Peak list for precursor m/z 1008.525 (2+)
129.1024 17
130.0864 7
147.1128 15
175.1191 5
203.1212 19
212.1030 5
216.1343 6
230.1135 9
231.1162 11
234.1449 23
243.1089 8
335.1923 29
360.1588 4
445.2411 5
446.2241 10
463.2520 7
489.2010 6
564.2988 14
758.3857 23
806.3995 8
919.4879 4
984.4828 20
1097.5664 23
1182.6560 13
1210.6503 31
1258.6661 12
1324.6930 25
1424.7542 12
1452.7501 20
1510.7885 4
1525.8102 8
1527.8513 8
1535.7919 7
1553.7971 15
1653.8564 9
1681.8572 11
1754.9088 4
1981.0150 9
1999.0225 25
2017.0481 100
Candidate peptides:
#1 MVEELRPEIINQTQTSK (prob. 99%)
Chemical formula: C85H146N24O30S
Theoretical neutral mass: 2015.0357 Da
Share of listed intensity explained: 75%
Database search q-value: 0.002
Protein's organism: Spodoptera frugiperda
Precursor neutral mass: 2015.035 Da
Order taken from the database: M1-V2, L5-R6, P7-E8
Peak annotations: b10 (1210.6503); y3 (335.1923); b11 (1324.6930); b9 (1097.5664); b6 (758.3857); y2 (234.1449); b12 (1452.7501); b8 (984.4828); a2 (203.1212); y1-H2O (129.1024); b13 (1553.7971); y1 (147.1128); y5 (564.2988); a10 (1182.6560); y11 (1258.6661); a12 (1424.7542); b14 (1681.8572); b2 (231.1162); y4-NH3 (446.2241); int(QT) (230.1135); a14 (1653.8564); y7 (806.3995); a13 (1525.8102); y13 (1527.8513); int(NQ) (243.1089); y4 (463.2520); y1-NH3 (130.0864); b13-H2O (1535.7919); b4 (489.2010); y2-H2O (216.1343); y4-H2O (445.2411); int(QT-H2O) (212.1030); b3 (360.1588); y8 (919.4879)

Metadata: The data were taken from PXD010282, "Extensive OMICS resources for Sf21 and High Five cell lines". Species in the dataset: Spodoptera frugiperda and Trichoplusia ni. Recorded for this sample: strain: Sf21; material: cells; extract: tryptic peptides, high pH reversed-phase prefractionated; method: MaxQuant Andromeda peak list, HCD FTMS. The proteins underwent trypsin digestion. Multiply charged fragments may be listed at their singly charged m/z, since the data were charge-deconvoluted.